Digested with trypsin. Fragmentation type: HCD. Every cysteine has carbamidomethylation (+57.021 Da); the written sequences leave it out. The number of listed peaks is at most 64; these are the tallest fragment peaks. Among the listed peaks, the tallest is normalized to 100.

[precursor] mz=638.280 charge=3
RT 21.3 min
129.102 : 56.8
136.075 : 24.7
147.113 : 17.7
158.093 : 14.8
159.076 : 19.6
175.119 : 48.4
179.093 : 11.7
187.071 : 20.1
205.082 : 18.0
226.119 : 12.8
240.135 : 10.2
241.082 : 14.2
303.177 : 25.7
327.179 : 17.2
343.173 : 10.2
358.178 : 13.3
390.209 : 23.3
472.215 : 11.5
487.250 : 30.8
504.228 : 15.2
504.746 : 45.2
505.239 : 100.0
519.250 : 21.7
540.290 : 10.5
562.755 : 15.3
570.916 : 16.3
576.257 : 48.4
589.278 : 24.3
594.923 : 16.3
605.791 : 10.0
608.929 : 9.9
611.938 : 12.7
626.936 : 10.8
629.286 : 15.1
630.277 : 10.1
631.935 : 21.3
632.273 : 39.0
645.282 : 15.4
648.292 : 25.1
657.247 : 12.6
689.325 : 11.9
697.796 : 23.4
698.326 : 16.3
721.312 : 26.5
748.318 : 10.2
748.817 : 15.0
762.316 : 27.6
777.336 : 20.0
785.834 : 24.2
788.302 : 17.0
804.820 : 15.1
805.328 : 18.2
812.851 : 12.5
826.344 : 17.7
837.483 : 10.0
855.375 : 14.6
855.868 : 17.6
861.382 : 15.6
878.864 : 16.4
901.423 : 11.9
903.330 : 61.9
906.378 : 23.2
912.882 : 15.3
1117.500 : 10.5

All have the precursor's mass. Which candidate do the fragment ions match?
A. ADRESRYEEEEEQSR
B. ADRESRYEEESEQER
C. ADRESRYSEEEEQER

Choice A, ADRESRYEEEEEQSR.

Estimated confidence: 0.99
Peak labels: 136.075 = immonium Y; 158.093 = y1-NH3; 159.076 = a2; 175.119 = y1; 187.071 = b2; 343.173 = b3; 358.178 = b6++; 390.209 = y3; 472.215 = b4; 504.228 = b8++; 519.250 = y4; 576.257 = y13+++; 630.277 = y5-H2O; 632.273 = p-H2O+++; 648.292 = y5; 697.796 = b11++; 698.326 = b6-NH3; 721.312 = y11++; 762.316 = b12++; 777.336 = y6; 785.834 = y12++; 826.344 = b13++; 855.375 = y13-NH3++; 861.382 = b7-NH3; 906.378 = y7; 912.882 = y14-NH3++